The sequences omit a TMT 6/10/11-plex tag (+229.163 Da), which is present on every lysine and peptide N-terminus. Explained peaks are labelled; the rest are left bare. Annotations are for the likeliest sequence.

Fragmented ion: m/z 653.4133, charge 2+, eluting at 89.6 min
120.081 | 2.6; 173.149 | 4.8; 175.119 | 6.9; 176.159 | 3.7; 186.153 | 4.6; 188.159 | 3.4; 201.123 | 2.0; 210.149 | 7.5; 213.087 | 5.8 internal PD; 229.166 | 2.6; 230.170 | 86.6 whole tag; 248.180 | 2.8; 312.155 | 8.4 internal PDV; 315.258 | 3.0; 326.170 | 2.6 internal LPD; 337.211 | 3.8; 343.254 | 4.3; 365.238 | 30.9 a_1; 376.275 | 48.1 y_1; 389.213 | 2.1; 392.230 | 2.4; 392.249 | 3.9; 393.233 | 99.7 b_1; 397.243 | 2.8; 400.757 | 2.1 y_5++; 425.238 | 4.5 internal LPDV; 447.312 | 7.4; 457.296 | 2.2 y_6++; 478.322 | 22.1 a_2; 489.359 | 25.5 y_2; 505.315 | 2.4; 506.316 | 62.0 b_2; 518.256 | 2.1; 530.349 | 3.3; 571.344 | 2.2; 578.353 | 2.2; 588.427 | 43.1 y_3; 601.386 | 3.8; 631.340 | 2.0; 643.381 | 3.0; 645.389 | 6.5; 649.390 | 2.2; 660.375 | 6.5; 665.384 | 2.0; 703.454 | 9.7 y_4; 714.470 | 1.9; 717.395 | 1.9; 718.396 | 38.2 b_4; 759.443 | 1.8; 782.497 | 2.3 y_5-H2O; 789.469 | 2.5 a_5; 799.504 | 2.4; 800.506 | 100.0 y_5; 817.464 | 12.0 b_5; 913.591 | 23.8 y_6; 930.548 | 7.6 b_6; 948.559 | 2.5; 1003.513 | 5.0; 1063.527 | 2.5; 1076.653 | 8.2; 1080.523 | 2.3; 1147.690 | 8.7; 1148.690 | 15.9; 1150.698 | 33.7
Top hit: YLPDVLK (firm)
Mods: only the fixed ones; Chemical formula: C57[13C]8H106N10[15N]2O15; Explained intensity: 77%; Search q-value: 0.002; Measured neutral mass: 1304.812 Da; Residues whose order the peaks leave open: none

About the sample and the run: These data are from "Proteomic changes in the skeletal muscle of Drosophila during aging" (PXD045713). Organism(s): Drosophila melanogaster. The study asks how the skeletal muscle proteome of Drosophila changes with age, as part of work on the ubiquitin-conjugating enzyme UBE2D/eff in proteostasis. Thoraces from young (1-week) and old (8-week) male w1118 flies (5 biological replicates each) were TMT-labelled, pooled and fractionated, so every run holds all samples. Conditions of this sample: run type: fraction series; strain: w1118; material: thorax (skeletal muscle), male; mixed conditions: age 1 week and 8 weeks; fraction: 3. The digesting enzyme was trypsin. The mass spectrometer used was Orbitrap Fusion, with HCD as the fragmentation method.